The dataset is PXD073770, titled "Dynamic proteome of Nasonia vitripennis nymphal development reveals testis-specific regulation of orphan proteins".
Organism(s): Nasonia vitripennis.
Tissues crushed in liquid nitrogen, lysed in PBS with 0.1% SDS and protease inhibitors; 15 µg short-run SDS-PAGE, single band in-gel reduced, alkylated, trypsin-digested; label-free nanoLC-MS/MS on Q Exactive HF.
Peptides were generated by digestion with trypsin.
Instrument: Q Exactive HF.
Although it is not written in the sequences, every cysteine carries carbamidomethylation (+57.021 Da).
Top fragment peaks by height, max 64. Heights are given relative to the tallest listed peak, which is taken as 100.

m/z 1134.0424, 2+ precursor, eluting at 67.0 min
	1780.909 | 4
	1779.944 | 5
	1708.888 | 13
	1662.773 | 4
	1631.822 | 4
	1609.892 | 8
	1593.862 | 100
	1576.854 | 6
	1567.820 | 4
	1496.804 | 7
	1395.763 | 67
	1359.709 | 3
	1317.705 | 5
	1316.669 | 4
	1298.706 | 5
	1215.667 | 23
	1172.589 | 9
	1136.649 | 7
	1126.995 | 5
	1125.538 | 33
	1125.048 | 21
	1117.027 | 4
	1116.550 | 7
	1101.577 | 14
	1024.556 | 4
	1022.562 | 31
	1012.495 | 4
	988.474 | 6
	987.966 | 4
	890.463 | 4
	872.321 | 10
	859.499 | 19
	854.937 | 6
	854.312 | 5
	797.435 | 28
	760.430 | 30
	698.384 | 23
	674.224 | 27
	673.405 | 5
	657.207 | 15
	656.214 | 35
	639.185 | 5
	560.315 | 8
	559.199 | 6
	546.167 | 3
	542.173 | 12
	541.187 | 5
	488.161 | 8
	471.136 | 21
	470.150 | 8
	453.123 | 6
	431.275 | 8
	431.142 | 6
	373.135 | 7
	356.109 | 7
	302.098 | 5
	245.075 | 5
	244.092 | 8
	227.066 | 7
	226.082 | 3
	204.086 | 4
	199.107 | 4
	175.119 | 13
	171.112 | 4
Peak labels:
175.119: y1 +R
431.275: y3 +QK
560.315: y4 +E
673.405: y5 +L
760.430: y6 +S
859.499: y7 +V
1022.562: y8 +Y
1298.706: y10 +YL
1395.763: y11 +P
698.384: y11++
1496.804: y12 +T
1593.862: y13 +P
797.435: y13++
1708.888: y14 +D
890.463: y15++ +A
1012.495: y17++ +ED
244.092: b2 +QD
373.135: b3 +E
488.161: b4 +D
559.199: b5 +A
674.224: b6 +D
872.321: b8 +PT
226.082: b2-H2O
227.066: b2-NH3
356.109: b3-NH3
470.150: b4-H2O
471.136: b4-NH3
541.187: b5-H2O
542.173: b5-NH3
656.214: b6-H2O
854.312: b8-H2O
1125.048: p-H2O++
1125.538: p-NH3++
171.112: int. PT-CO
199.107: int. PT
245.075: int. DE
302.098: int. DAD
431.142: int. DEDA
Top hit: QDEDADPTPYLYVSLEQKR
How sure: very strong, 99%
Alternatives: none in contention
Calculated monoisotopic mass: 2266.0754 Da | Precursor mass error: -2.3 ppm | Explained intensity: 78% | Bond coverage: 15 of 18